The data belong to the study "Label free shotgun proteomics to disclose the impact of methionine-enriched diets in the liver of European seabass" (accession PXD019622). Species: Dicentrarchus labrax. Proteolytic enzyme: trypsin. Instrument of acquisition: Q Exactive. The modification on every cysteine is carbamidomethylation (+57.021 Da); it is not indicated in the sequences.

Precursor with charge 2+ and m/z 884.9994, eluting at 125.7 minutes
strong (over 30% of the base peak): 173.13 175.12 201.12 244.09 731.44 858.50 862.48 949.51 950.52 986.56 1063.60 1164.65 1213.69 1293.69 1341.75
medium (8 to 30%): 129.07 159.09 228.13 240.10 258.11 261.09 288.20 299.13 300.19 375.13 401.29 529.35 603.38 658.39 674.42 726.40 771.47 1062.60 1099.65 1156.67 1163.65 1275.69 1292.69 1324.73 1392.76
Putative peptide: SIVQQGGLQSIEQLIR
How sure: 99%
Monoisotopic mass: 1767.9843 Da
Bond coverage: 14 of 15
Protein match: Programmed cell death 6-interacting protein (pdcd6ip, A0A8P4KID1)
Position in protein: 427-442
Protein's organism: Dicentrarchus labrax
Order taken from the database: S1-I2
Peak annotations: 175.12 (y_1), 288.20 (y_2), 401.29 (y_3), 529.35 (y_4), 658.39 (y_5), 771.47 (y_6), 858.50 (y_7), 986.56 (y_8), 1099.65 (y_9), 1156.67 (y_10), 1213.69 (y_11), 1341.75 (y_12), 201.12 (b_2), 300.19 (b_3), 1324.73 (y_12-NH3), 726.40 (y_13-H2O++), 173.13 (a_2), 228.13 (internal GGL)